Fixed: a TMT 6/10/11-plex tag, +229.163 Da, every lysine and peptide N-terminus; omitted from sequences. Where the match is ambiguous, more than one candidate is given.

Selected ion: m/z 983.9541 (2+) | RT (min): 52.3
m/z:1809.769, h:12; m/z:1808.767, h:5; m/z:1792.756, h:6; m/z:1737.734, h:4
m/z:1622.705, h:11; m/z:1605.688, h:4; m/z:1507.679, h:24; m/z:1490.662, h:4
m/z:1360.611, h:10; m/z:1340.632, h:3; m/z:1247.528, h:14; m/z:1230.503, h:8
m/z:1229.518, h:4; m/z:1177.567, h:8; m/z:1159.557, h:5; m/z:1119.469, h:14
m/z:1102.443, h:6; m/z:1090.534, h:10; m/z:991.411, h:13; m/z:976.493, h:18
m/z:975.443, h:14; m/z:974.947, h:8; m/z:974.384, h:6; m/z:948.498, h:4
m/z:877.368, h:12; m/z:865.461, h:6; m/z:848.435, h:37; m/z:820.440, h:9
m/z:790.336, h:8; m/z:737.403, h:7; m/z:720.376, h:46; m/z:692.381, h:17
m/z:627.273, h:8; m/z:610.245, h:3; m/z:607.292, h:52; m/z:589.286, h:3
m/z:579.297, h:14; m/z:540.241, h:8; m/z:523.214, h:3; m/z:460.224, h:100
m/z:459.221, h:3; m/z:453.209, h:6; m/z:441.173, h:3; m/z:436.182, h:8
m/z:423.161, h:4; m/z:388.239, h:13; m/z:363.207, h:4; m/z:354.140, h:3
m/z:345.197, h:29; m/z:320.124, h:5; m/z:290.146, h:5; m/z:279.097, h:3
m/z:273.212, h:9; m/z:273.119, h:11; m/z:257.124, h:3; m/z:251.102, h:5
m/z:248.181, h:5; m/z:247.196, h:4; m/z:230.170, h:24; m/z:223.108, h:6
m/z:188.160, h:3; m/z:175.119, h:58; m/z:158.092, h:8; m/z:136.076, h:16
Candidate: DDFLQQNSYSSYDR - 0.99
Formula: C82[13C]4H124N21[15N]O31 | Calculated monoisotopic mass: 1965.8907 Da | Explained intensity: 88% | Source protein: V-type proton ATPase catalytic subunit A isoform 2 (Vha68-2, Q27331) | Protein positions: 514-527 | Observed mass: 1965.894 Da | Order not fixed by the main ion series: none
Annotated peaks: 175.119 y1 | 290.146 y2 | 453.209 y3 | 540.241 y4 | 627.273 y5 | 790.336 y6 | 877.368 y7 | 991.411 y8 | 1119.469 y9 | 1247.528 y10 | 1360.611 y11 | 1507.679 y12 | 1622.705 y13 | 345.197 b1 | 460.224 b2 | 607.292 b3 | 720.376 b4 | 848.435 b5 | 976.493 b6 | 1090.534 b7 | 1177.567 b8 | 1340.632 b9 | 158.092 y1-17 | 273.119 y2-17 | 436.182 y3-17 | 523.214 y4-17 | 610.245 y5-17 | 974.384 y8-17 | 1102.443 y9-17 | 1229.518 y10-18 | 1230.503 y10-17 | 1490.662 y12-17 | 1605.688 y13-17 | 589.286 b3-18 | 1159.557 b8-18 | 579.297 a3 | 692.381 a4 | 820.440 a5 | 948.498 a6 | 974.947 precursor-18^2 | 975.443 precursor-17^2 | 223.108 SY-28 internal | 251.102 SY internal | 257.124 QQ internal | 279.097 YD internal | 136.076 Y immonium | 230.170 whole tag

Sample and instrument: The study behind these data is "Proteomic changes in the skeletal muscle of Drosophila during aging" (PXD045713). The sample was taken from Drosophila melanogaster. Recorded for this sample: run type: fraction series; strain: w1118; material: thorax (skeletal muscle), male; mixed conditions: age 1 week and 8 weeks; fraction: 7. The proteins underwent trypsin digestion. The measurements used Orbitrap Fusion as the mass spectrometer and HCD for fragmentation.